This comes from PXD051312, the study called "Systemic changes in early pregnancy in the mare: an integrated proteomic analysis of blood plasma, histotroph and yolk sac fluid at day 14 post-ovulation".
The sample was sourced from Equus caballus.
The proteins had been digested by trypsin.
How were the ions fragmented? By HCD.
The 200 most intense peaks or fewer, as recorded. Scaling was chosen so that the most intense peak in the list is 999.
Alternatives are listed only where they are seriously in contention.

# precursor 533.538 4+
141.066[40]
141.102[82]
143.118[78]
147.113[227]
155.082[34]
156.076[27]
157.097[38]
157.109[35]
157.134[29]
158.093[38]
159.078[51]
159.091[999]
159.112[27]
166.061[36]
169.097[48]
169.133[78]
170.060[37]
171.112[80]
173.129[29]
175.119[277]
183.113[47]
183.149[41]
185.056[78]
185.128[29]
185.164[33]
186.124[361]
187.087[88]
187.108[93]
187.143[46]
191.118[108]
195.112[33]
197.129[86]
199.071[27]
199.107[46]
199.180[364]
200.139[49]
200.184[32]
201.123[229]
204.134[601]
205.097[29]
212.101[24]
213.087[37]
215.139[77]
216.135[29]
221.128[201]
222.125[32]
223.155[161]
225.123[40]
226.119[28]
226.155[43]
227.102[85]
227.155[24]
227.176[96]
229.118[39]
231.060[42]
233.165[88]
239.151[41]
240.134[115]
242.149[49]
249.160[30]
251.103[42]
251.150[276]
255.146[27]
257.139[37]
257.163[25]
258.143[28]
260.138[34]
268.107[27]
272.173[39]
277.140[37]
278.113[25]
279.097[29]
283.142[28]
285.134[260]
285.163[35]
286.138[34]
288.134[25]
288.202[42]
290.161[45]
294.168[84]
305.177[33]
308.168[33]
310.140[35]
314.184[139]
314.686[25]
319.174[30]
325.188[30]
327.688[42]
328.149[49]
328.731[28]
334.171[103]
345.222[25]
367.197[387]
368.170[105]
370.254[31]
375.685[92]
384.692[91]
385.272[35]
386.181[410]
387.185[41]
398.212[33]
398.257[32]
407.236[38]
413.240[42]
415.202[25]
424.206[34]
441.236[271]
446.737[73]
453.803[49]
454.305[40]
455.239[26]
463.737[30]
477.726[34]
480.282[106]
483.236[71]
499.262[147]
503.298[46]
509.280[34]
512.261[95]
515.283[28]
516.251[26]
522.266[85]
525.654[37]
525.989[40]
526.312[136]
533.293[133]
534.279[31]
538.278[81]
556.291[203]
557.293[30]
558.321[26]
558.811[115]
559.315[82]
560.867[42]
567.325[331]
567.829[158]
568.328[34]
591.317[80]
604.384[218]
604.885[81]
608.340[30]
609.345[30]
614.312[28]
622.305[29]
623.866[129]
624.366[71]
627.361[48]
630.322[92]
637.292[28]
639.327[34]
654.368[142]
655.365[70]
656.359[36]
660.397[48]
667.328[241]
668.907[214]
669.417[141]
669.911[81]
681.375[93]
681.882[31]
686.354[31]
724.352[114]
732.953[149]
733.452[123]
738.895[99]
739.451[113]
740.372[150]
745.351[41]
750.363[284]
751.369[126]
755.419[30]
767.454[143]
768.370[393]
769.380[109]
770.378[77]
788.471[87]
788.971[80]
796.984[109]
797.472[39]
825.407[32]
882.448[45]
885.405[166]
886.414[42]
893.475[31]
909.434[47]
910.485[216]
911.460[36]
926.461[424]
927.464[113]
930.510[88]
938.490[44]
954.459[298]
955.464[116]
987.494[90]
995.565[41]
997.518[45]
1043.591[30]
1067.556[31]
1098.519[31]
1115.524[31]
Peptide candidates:
#1 TFHLGVDDIQRIQQLYGK (confidence 99%)
Mods: none; Formula: C96H151N27O28; Calculated mass: 2130.1222 Da; Explained intensity: 26%; Observed mass: 2130.123 Da
Peak annotations: y1 147.113; y2-18 186.124; y2-17 187.108; y2 204.134; a2 221.128; b6-18^2 319.174; y3 367.197; b3-18 368.170; b3 386.181; b3+i 387.185; FHLG internal 455.239; y4 480.282; b4 499.262; y8^2 503.298; QRIQ internal 526.312; b5-18 538.278; b5 556.291; b5+i 557.293; y9-17^2 558.811; y9-17^2+i 559.315; y9^2 567.325; y9^2+i 567.829; y9^2+2i 568.328; y5-17 591.317; y5 608.340; y10^2 623.866; y10^2+i 624.366; y11^2 681.375; y11^2+i 681.882; y12^2 738.895; b8 885.405; b8+i 886.414